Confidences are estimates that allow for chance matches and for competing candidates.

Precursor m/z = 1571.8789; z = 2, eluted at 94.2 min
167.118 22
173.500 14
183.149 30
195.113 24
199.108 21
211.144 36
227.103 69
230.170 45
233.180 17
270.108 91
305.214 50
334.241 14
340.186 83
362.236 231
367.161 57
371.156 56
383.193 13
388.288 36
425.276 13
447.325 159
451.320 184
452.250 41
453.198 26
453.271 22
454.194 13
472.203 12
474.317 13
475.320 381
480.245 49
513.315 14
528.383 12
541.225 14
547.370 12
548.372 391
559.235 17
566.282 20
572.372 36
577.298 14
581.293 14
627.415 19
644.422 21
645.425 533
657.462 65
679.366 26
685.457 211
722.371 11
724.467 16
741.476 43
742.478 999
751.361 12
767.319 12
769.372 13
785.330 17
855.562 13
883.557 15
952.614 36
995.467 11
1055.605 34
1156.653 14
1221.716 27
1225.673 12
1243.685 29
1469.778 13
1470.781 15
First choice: (tmtpro)-GIPLPTGDTSPEPELLPGDPLPPPK(tmtpro)
Confidence in the match: confident
Monoisotopic mass: 3141.7459 Da
Mass error: -0.8 ppm
Cleavages seen: 16 of 24
Source protein: Eukaryotic translation initiation factor 3 subunit G (Eif3g, Q5RK09)
Location: 33-57
Species: Rattus norvegicus
Observed mass: 3141.743 Da
Annotated peaks: [(742.478, "y4"), (645.425, "y3"), (548.372, "y2"), (475.320, "b2"), (362.236, "b1"), (685.457, "b4"), (451.320, "y1"), (447.325, "a2"), (270.108, "internal PGD"), (340.186, "internal PEL"), (227.103, "internal PE"), (657.462, "a4"), (367.161, "internal PGDP"), (371.156, "internal PTGD"), (305.214, "tag ion"), (480.245, "internal PGDPL"), (211.144, "internal IP"), (572.372, "b3"), (952.614, "y6"), (1055.605, "b8"), (183.149, "internal IP-CO"), (1243.685, "b10"), (1221.716, "y9"), (453.198, "internal PEPE"), (679.366, "internal PEPELL"), (195.113, "internal PP"), (453.271, "internal PELL"), (167.118, "internal PP-CO"), (199.108, "internal PT"), (566.282, "internal PEPEL"), (627.415, "y3-H2O"), (559.235, "internal PTGDTS"), (724.467, "y4-H2O"), (883.557, "b6"), (1470.781, "b12 isotope"), (1156.653, "b9"), (581.293, "internal PLPTGD"), (334.241, "a1"), (577.298, "internal PGDPLP"), (383.193, "internal LPGD"), (1469.778, "b12"), (855.562, "y5"), (472.203, "internal PTGDT"), (1225.673, "b10-H2O")]

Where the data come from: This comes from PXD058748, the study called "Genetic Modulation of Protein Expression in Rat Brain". Sample origin: Rattus norvegicus. Conditions of this sample: material: whole brain. The peptides result from digestion with trypsin. Fragment spectra were generated by HCD and measured on Orbitrap Fusion.